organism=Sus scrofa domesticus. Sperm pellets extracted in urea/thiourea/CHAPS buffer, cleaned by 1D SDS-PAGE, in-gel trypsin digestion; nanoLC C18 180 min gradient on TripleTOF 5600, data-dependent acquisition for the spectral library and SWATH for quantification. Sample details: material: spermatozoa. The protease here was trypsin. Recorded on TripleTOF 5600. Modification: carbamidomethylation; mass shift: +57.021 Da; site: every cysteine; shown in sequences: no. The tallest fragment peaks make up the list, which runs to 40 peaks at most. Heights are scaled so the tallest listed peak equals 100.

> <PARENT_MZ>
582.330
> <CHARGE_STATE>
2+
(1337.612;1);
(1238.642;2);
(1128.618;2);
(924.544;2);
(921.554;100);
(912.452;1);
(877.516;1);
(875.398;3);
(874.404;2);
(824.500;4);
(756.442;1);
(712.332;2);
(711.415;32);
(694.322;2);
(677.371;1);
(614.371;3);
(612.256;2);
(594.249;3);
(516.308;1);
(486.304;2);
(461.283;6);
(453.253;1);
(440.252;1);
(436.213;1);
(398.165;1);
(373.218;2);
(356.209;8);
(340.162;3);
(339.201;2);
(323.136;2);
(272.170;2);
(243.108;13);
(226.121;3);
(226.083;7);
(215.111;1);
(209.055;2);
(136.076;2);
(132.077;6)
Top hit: NQPLPQITPR [99%]
Modifications: none; Calculated monoisotopic mass: 1162.6459 Da; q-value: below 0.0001; Precursor neutral mass: 1162.645 Da; Order taken from the database: N1-Q2, P9-R10
Peak labels: 921.55: y8, 711.42: y6, 243.11: b2, 356.21: y6++, 226.08: b2-NH3, 461.28: y8++, 824.50: y7, 226.12: int. QP, 614.37: y5, 340.16: b3, 486.30: y4, 373.22: y3, 272.17: y2, 323.14: b3-NH3, 339.20: int. QPL, 436.21: b4-NH3, 215.11: a2, 440.25: int. PQIT, 453.25: b4, 516.31: y9-H2O++